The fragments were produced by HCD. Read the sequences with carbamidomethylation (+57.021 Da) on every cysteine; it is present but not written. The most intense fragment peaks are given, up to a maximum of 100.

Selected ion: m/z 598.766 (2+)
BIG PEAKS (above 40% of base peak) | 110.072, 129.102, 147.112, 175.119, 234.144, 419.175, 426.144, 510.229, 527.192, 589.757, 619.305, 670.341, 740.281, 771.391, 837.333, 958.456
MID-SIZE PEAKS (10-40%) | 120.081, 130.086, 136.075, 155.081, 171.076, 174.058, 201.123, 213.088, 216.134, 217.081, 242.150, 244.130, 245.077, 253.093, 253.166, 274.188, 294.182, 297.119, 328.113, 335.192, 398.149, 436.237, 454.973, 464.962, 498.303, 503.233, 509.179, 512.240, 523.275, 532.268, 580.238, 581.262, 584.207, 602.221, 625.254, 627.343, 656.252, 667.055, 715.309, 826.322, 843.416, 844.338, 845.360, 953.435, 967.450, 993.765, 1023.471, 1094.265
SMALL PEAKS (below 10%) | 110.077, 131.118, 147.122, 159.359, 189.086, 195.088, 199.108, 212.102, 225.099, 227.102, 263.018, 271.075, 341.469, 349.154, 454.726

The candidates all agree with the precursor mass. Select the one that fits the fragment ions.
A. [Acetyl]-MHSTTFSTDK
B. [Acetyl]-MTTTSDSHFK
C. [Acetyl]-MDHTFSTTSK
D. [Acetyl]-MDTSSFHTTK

Final answer: C, [Acetyl]-MDHTFSTTSK. Counting the matched b and y ions gives 5 for A, 5 for B, 13 for C and 5 for D.

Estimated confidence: confident, 99%
Assignments: 110.07 (imm H); 120.08 (imm F); 129.10 (y1-H2O); 130.09 (y1-NH3); 147.11 (y1); 171.08 (internal ST-H2O); 174.06 (b1); 189.09 (internal ST); 216.13 (y2-H2O); 225.10 (internal DH-CO); 234.14 (y2); 253.09 (internal DH); 271.08 (b2-H2O); 335.19 (y3); 398.15 (a3); 426.14 (b3); 436.24 (y4); 454.73 (y8++); 503.23 (y9-H2O++); 509.18 (b4-H2O); 512.24 (y9++); 523.28 (y5); 527.19 (b4); 589.76 (parent-H2O++); 656.25 (b5-H2O); 670.34 (y6); 771.39 (y7); 1023.47 (y9)